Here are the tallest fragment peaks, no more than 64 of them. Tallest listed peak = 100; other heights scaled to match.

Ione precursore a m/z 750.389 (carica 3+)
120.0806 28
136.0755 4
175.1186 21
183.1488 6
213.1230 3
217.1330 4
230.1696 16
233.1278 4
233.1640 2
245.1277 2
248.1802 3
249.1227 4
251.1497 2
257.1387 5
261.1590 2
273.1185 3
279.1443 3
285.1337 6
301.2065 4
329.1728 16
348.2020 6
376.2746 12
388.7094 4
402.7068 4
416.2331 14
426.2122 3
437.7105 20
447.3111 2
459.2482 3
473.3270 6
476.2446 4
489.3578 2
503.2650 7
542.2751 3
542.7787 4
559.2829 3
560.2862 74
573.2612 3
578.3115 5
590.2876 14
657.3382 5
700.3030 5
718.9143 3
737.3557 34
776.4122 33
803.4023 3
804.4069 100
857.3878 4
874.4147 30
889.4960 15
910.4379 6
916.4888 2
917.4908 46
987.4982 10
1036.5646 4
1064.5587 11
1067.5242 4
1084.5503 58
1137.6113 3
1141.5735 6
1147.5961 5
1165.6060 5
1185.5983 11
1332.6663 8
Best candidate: (tmt)-ADSGPFLFTPIHFNSVDR [0.99]
Molecular formula: C101[13C]4H154N25[15N]O29 | Calculated monoisotopic mass: 2248.1480 Da | Explained intensity: 85% | Cleavages seen: 15 of 17 | Protein: Protein brunelleschi (brun, Q9VIL0) | Location: 658-675 | Species: Drosophila melanogaster | Neutral mass: 2248.145 Da | Residues whose order the peaks leave open: S15-D17
Fragment ions:
y1	175.1186
y4	476.2446
y5	590.2876
y6	737.3557
y7	874.4147
y7++	437.7105
y8	987.4982
y9	1084.5503
y9++	542.7787
y10	1185.5983
y11	1332.6663
b1	301.2065
b2	416.2331
b3	503.2650
b4	560.2862
b5	657.3382
b6	804.4069
b7	917.4908
b8	1064.5587
b9	1165.6060
y2-NH3	273.1185
y5-NH3	573.2612
y7-NH3	857.3878
y9-NH3	1067.5242
b4-H2O	542.2751
b9-H2O	1147.5961
a6	776.4122
a7	889.4960
a8	1036.5646
a9	1137.6113
internal PF-CO	217.1330
internal FL-CO	233.1640
internal PF	245.1277
internal FT	249.1227
internal IH	251.1497
internal HF-CO	257.1387
internal FL	261.1590
internal HF	285.1337
internal PIH	348.2020
imm(F)	120.0806
intact tag	230.1696

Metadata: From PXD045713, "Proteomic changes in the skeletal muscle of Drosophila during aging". The material is from Drosophila melanogaster. Sample conditions: run type: fraction series; strain: w1118; material: thorax (skeletal muscle), male; mixed conditions: age 1 week and 8 weeks; fraction: 2. Digestion was done with trypsin. Note that the data were acquired on Orbitrap Fusion with HCD fragmentation.